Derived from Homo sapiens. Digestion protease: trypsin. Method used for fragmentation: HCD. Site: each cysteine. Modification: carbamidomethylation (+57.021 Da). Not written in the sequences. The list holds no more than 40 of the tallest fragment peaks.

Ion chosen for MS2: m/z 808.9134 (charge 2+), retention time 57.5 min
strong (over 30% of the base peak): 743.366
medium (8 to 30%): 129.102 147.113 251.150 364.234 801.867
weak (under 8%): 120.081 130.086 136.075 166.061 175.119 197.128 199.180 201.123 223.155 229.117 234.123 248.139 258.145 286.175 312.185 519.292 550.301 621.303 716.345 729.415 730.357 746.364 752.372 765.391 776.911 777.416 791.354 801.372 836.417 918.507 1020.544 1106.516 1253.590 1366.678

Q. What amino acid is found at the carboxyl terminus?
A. Lysine (K).

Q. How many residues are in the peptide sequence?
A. Number of residues: 13.

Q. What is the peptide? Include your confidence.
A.
  IHIFAQQNDQFQK [99%]

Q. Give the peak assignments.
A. [(120.081, "imm(F)"), (129.102, "y1-18"), (130.086, "y1-17"), (147.113, "y1"), (223.155, "a2"), (251.150, "b2"), (258.145, "y2-17"), (364.234, "b3"), (550.301, "y4"), (743.366, "y12-18(2+)"), (752.372, "y12(2+)"), (1106.516, "y9"), (1253.590, "y10"), (1366.678, "y11")]

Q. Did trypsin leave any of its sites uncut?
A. Count: 0.

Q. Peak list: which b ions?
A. b2 and b3.

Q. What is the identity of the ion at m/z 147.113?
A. The m/z 147.113 peak is y1, meaning the last residue (K), charge 1+.

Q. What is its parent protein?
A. Elongator complex protein 2 (ELP2, Q6IA86), residues 187 to 199.